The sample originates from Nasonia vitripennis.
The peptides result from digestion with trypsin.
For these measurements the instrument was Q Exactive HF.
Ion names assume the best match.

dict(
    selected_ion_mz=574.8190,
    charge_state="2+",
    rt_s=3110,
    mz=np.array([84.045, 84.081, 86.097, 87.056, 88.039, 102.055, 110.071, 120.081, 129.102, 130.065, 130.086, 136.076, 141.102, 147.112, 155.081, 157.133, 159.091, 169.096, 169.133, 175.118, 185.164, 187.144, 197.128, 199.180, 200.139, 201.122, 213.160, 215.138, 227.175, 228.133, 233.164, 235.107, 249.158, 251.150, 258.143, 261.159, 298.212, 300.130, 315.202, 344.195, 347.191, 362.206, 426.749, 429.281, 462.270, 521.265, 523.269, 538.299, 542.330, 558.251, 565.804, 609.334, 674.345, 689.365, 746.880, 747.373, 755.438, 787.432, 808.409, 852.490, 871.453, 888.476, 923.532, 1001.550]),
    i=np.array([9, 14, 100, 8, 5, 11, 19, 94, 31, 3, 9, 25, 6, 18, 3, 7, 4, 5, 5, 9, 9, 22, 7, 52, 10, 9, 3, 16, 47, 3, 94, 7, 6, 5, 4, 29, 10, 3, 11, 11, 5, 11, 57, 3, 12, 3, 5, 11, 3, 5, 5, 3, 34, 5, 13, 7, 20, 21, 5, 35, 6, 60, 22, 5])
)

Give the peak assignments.
84.045 is immonium E-H2O | 84.081 is immonium K-NH3 | 86.097 is immonium L/I | 87.056 is immonium N | 102.055 is immonium E | 120.081 is immonium F | 129.102 is y1-H2O | 130.086 is y1-NH3 | 147.112 is y1 | 185.164 is int(LV-CO) | 187.144 is int(LT-CO) | 197.128 is int(LT-H2O) | 213.160 is int(LV) | 215.138 is int(LT) | 233.164 is a2 | 258.143 is y2-H2O | 261.159 is b2 | 300.130 is int(NNA) | 344.195 is b3-H2O | 347.191 is y3 | 362.206 is b3 | 558.251 is y5-NH3 | 674.345 is y6 | 787.432 is y7 | 871.453 is y8-NH3 | 888.476 is y8 | 1001.550 is y9

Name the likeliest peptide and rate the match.
- FLTLVNNAEK [99%]
Looks chimeric with: IIAPGGVNLPAK/2 at m/z 575.35, with 227.175 is b2 | 298.212 is b3 | 315.202 is y3 | 542.330 is y5 | 755.438 is y8 | 852.490 is y9 | 923.532 is y10